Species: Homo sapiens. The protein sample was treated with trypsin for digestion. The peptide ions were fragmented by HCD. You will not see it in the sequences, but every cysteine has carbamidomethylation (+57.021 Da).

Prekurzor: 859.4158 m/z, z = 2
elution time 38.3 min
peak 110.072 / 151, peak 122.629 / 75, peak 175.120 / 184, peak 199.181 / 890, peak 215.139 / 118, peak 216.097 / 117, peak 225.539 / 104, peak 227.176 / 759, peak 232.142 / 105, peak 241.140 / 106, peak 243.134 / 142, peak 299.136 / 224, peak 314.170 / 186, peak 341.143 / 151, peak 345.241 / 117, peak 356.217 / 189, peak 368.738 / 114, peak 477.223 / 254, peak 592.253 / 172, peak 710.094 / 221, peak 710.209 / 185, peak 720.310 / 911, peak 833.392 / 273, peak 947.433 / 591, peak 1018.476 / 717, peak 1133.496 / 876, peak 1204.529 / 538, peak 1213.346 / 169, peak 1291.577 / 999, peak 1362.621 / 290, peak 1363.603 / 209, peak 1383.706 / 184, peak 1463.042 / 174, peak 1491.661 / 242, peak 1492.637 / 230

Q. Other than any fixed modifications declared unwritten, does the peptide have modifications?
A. No, none.

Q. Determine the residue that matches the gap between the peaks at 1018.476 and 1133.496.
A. The spacing comes out at 115.020. That corresponds to aspartate (D), residue mass 115.027.

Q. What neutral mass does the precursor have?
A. 1716.817 Da [(m/z − 1.00728) × 2].

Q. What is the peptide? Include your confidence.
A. LLEASADANIQDNMGR (confidence 99%)

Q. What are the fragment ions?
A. 1291.577 is y12 | 720.310 is y6 | 199.181 is a2 | 1133.496 is y10 | 227.176 is b2 | 1018.476 is y9 | 947.433 is y8 | 1204.529 is y11 | 1362.621 is y13 | 833.392 is y7 | 477.223 is y4 | 1491.661 is y14 | 356.217 is b3 | 314.170 is internal LEA | 175.120 is y1 | 592.253 is y5 | 243.134 is internal LE | 215.139 is internal LE-CO | 232.142 is y2

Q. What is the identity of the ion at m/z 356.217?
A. Ion b3 is the peak at m/z 356.217: the first 3 residues (LLE), charge 1+.

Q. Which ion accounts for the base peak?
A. The ion observed at m/z 1291.577 is y12. It represents the last 12 residues (SADANIQDNMGR), charge 1+.